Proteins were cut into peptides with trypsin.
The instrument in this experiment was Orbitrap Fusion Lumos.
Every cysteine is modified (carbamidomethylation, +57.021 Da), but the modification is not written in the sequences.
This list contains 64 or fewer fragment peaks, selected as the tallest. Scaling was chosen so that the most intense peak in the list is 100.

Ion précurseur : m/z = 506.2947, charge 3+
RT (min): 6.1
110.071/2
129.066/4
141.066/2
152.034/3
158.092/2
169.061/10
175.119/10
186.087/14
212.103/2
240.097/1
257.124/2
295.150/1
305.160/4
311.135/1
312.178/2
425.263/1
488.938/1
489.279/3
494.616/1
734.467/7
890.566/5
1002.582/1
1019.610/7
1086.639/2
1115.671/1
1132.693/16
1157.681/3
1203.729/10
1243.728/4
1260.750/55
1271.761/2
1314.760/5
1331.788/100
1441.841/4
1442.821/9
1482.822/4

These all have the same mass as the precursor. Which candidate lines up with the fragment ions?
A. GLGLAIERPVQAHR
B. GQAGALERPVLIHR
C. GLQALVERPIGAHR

GQAGALERPVLIHR, labeled B. Matched b and y fragment ions: 2 for A, 12 for B and 2 for C.

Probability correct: 99%
Explained peaks:
m/z 110.071: immonium H
m/z 129.066: int AG
m/z 158.092: a2
m/z 169.061: b2-17
m/z 175.119: y1
m/z 186.087: b2
m/z 240.097: b3-17
m/z 257.124: b3
m/z 295.150: y2-17
m/z 312.178: y2
m/z 425.263: y3
m/z 734.467: y6
m/z 890.566: y7
m/z 1002.582: y8-17
m/z 1019.610: y8
m/z 1115.671: y9-17
m/z 1132.693: y9
m/z 1203.729: y10
m/z 1243.728: y11-17
m/z 1260.750: y11
m/z 1314.760: y12-17
m/z 1331.788: y12
m/z 1441.841: y13-18
m/z 1442.821: y13-17